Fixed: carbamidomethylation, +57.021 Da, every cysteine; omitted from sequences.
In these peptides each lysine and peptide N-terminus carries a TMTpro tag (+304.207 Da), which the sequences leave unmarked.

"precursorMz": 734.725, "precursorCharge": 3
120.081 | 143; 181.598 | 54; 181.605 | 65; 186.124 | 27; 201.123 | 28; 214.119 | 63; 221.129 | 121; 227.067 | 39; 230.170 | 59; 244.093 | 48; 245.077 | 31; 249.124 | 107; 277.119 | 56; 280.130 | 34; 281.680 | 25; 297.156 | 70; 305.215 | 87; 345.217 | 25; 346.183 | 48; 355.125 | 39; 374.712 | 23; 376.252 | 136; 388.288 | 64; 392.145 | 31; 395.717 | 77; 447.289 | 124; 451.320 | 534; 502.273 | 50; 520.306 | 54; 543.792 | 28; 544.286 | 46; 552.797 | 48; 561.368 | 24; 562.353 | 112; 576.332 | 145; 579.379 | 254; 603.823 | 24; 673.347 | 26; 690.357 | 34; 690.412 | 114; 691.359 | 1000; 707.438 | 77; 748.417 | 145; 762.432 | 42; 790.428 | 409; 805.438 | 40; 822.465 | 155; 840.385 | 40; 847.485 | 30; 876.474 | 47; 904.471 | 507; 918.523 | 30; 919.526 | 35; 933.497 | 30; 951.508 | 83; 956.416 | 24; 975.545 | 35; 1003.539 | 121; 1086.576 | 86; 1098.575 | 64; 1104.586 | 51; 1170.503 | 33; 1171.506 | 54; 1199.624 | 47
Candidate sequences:
  AAEDVNVTFEDQQK (confident, 99%)
PTMs: only the fixed ones
Elemental formula: C83[13C]14H154N20[15N]4O33
Calculated mass: 2201.1461 Da
Bond coverage: 13 of 13
Organism: Mus musculus
Measured neutral mass: 2201.153 Da
Peak assignments:
120.081 | 143 Imm-F; 181.598 | 54 ?; 181.605 | 65 ?; 186.124 | 27 int(VN-CO); 201.123 | 28 int(VT); 214.119 | 63 int(VN); 221.129 | 121 int(TF-CO); 227.067 | 39 int(ED-H2O); 230.170 | 59 ?; 244.093 | 48 int(DQ); 245.077 | 31 int(ED); 249.124 | 107 int(TF); 277.119 | 56 int(FE); 280.130 | 34 ?; 281.680 | 25 y2-NH3++; 297.156 | 70 ?; 305.215 | 87 whole tag; 345.217 | 25 ?; 346.183 | 48 ?; 355.125 | 39 ?; 374.712 | 23 ?; 376.252 | 136 b1; 388.288 | 64 ?; 392.145 | 31 int(FED); 395.717 | 77 ?; 447.289 | 124 b2; 451.320 | 534 y1; 502.273 | 50 ?; 520.306 | 54 ?; 543.792 | 28 ?; 544.286 | 46 ?; 552.797 | 48 ?; 561.368 | 24 y2-H2O; 562.353 | 112 y2-NH3; 576.332 | 145 b3; 579.379 | 254 y2; 603.823 | 24 ?; 673.347 | 26 b4-H2O; 690.357 | 34 ?; 690.412 | 114 y3-NH3; 691.359 | 1000 b4; 707.438 | 77 y3; 748.417 | 145 ?; 762.432 | 42 a5; 790.428 | 409 b5; 805.438 | 40 y4-NH3; 822.465 | 155 y4; 840.385 | 40 ?; 847.485 | 30 ?; 876.474 | 47 a6; 904.471 | 507 b6; 918.523 | 30 ?; 919.526 | 35 ?; 933.497 | 30 y5-H2O; 951.508 | 83 y5; 956.416 | 24 ?; 975.545 | 35 a7; 1003.539 | 121 b7; 1086.576 | 86 b8-H2O; 1098.575 | 64 y6; 1104.586 | 51 b8; 1170.503 | 33 ?; 1171.506 | 54 ?; 1199.624 | 47 y7

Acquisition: Organism of origin: Mus musculus. Reduction, alkylation, SP3 cleanup, trypsin/Lys-C digestion, TMTpro-16plex labelling, pooling, basic pH reverse-phase fractionation (24 fractions, 12 analysed), stage-tip desalting, LC-MS/MS on Orbitrap Eclipse. Recorded for this sample: multiplex: pooled TMTpro-16plex channels of mixed experimental conditions. Protein cleavage by trypsin. Recorded with HCD fragmentation (instrument: Orbitrap Eclipse).